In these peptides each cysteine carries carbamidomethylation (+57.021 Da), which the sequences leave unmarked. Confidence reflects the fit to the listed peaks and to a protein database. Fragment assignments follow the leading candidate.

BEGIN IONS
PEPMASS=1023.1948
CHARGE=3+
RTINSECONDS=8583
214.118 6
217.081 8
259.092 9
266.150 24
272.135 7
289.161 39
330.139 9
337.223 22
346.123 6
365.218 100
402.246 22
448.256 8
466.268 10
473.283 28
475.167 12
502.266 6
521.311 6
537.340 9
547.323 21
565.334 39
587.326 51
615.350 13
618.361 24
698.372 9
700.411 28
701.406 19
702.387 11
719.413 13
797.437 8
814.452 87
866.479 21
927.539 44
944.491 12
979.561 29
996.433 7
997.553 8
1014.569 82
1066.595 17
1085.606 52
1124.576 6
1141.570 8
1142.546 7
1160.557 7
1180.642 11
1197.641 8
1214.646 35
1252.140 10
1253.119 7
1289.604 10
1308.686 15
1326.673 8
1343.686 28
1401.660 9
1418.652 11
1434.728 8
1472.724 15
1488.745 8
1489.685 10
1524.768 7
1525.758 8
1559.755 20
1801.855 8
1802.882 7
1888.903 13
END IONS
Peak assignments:
217.08 → internal SE
259.09 → internal EE
266.15 → internal PPA
272.14 → y2-NH3
289.16 → y2
330.14 → internal SGGQ
346.12 → internal SEE
365.22 → internal VPPA
402.25 → y3
448.26 → b5-H2O
466.27 → b5
473.28 → y4
475.17 → internal SEEE
502.27 → internal PGVTF
521.31 → internal PAVPGV
537.34 → a6
547.32 → b6-H2O
565.33 → b6
587.33 → y5
615.35 → internal PGVTFL
700.41 → y6
701.41 → b8-H2O
719.41 → b8
797.44 → y7-NH3
814.45 → y7
927.54 → y8
997.55 → y9-NH3
1014.57 → y9
1066.60 → b11
1085.61 → y10
1214.65 → y11
1252.14 → y24++
1326.67 → y12-NH3
1343.69 → y12
1472.72 → y13
1559.76 → y14
1801.86 → y17
1888.90 → y18
Candidate: TVPPAVPGVTFLSGGQSEEEASLNLNAINR, 0.99
Calculated monoisotopic mass: 3066.5622 Da
Precursor mass error: +0.1 ppm
Share of listed intensity explained: 76%
Cleavages seen: 19 of 29
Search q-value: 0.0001
Measured neutral mass: 3066.563 Da
Order taken from the database: T1-A5, P7-G8, V9-F11, G14-Q16, N29-R30

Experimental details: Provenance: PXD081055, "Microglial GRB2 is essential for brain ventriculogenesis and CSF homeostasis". The biological source of the sample is Mus musculus. Sample details: material: whole brain; genotype: wild type (Grb2 fl/fl control). Protein cleavage by trypsin. The peptide ions were fragmented by HCD; the mass spectrometer was Q Exactive Plus.